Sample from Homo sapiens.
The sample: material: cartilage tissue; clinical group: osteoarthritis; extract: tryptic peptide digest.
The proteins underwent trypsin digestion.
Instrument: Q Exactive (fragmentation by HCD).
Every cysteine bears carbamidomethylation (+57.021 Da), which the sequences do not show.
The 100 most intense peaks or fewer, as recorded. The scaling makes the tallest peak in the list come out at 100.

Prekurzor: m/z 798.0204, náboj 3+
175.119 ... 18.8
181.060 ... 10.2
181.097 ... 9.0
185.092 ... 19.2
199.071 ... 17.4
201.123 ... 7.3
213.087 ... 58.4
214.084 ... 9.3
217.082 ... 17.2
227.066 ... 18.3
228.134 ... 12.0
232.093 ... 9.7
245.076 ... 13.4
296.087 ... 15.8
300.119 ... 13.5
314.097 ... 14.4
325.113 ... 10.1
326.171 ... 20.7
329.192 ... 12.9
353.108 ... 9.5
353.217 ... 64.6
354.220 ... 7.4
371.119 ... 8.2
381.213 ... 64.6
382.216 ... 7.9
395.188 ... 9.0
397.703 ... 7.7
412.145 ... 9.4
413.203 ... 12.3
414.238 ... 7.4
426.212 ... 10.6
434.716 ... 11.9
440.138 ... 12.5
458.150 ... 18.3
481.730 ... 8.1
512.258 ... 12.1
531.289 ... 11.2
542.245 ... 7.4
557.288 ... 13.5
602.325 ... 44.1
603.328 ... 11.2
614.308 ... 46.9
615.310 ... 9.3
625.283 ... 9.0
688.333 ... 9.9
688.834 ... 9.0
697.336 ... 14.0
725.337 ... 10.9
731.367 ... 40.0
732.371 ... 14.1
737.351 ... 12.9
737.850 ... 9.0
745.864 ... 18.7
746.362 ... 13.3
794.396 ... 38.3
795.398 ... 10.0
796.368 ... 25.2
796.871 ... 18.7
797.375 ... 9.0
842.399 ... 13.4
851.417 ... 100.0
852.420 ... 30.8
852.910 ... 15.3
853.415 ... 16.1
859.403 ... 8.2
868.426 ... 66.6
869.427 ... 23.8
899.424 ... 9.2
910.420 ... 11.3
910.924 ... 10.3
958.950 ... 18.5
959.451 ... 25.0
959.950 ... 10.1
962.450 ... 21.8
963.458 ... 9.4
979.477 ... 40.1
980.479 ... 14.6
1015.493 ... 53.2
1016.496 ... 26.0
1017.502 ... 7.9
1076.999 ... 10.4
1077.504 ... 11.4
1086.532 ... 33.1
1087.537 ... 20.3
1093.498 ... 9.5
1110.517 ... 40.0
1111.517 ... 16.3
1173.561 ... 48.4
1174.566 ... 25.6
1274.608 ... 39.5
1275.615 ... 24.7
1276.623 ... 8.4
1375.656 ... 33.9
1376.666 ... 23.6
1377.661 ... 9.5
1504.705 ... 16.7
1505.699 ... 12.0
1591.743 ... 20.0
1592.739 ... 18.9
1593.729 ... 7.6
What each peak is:
868.43: y7
213.09: int PD
1015.49: y8
1173.56: y10
602.33: y5
731.37: y6
1274.61: y11
1375.66: y12
1086.53: y9
1016.50: y8 M+1
1174.57: y10 M+1
796.37: y14(2+)
959.45: y17(2+) M+1
1275.62: y11 M+1
869.43: y7 M+1
1376.67: y12 M+1
326.17: int PDL
1087.54: y9 M+1
1591.74: y14
185.09: int SP
1592.74: y14 M+1
175.12: y1
796.87: y14(2+) M+1
958.95: y17(2+)
227.07: b2-18
458.15: b5-18
217.08: a2
1504.71: y13
853.42: y15(2+) M+1
852.91: y15(2+)
314.10: b3-18
732.37: y6 M+1
300.12: int SPD
245.08: b2
413.20: int SPDL
228.13: int NL
1505.70: y13 M+1
434.72: y7(2+)
910.42: y16(2+)
531.29: y4
603.33: y5 M+1
910.92: y16(2+) M+1
959.95: y17(2+) M+2
688.33: y12(2+)
232.09: int SGS
1377.66: y12 M+2
214.08: int SGS-18
688.83: y12(2+) M+1
797.38: y14(2+) M+2
1276.62: y11 M+2
371.12: b4-18
1017.50: y8 M+2
1593.73: y14 M+2
542.25: int PDLSE
201.12: int LS
Best candidate: EDSGSPDLSETTSAFHEANLER
Estimated probability: 99%
Calculated mass: 2391.0462 Da | Precursor error: -2.9 ppm | Matched intensity: 57% | Backbone bonds with an ion: 16 of 21 | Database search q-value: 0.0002 | Protein's organism: Homo sapiens | Neutral mass: 2391.039 Da | Order taken from the database: E1-D2, S3-S5, N19-E21